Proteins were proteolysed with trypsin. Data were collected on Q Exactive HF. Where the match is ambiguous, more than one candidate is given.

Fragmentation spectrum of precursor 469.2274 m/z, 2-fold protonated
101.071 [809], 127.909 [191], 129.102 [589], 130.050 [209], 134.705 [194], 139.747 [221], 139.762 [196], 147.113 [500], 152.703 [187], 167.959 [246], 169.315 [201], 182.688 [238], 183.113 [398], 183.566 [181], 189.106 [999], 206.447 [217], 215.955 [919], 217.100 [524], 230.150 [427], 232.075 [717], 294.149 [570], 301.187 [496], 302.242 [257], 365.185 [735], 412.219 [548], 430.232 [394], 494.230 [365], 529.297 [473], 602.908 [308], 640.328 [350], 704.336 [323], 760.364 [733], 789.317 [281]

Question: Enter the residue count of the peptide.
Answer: Its length is 8 residues.

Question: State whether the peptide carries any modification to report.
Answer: Yes, the peptide bears oxidation on M7.

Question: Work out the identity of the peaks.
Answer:
147.113  y1
294.149  y2
365.185  y3
494.230  y4
217.100  b2
129.102  y1-H2O
230.150  y2-CH4SO
301.187  y3-CH4SO
430.232  y4-CH4SO
529.297  y5-CH4SO
704.336  y6-NH3
760.364  y7-CH4SO
189.106  a2
101.071  Q immonium

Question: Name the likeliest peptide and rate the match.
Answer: ICQVEAM(ox)K (prob. 0.99)